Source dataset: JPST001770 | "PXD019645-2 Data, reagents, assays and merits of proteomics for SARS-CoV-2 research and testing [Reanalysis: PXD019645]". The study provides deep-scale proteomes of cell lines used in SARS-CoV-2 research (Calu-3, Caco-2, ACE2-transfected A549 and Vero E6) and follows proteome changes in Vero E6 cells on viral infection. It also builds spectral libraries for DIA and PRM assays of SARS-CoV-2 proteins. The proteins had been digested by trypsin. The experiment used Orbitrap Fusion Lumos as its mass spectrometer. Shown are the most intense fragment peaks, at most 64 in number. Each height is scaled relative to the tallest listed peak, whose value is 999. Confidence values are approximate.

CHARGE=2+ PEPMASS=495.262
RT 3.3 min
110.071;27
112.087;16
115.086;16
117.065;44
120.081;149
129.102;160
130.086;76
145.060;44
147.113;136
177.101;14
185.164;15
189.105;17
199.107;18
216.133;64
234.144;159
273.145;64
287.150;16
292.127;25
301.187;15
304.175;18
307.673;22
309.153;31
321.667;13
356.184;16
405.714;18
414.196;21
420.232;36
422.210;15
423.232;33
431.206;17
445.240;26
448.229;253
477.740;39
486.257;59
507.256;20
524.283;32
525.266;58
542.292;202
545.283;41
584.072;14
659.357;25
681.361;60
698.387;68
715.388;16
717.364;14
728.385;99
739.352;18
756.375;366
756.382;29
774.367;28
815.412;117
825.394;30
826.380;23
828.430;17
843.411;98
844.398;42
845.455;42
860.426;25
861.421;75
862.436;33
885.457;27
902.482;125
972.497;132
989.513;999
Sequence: SGFRPPNSK (confidence 0.99)
Elemental formula: C43H68N14O13; Monoisotopic mass: 988.5090 Da; Explained intensity: 77%; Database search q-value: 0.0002; Observed mass: 988.509 Da
Peak annotations: 989.513 parent, 448.229 b4, 542.292 y5, 129.102 y1-H2O, 234.144 y2, 120.081 imm. F, 147.113 y1, 902.482 y8, 815.412 a8, 728.385 a7, 843.411 b8, 130.086 y1-NH3, 698.387 y6, 273.145 b5(2+), 216.133 y2-H2O, 681.361 y6-NH3, 486.257 parent-H2O(2+), 525.266 y5-NH3, 117.065 a2, 145.060 b2, 845.455 y7, 545.283 b5, 420.232 a4, 423.232 y7(2+), 524.283 y5-H2O, 309.153 int(PPN), 825.394 b8-H2O, 756.382 b7, 885.457 y8-NH3, 445.240 y4, 292.127 b3, 826.380 b8-NH3, 304.175 int(FR), 739.352 b7-NH3, 431.206 b4-NH3, 828.430 y7-NH3, 112.087 imm. R-NH3, 422.210 b8(2+), 321.667 b6(2+)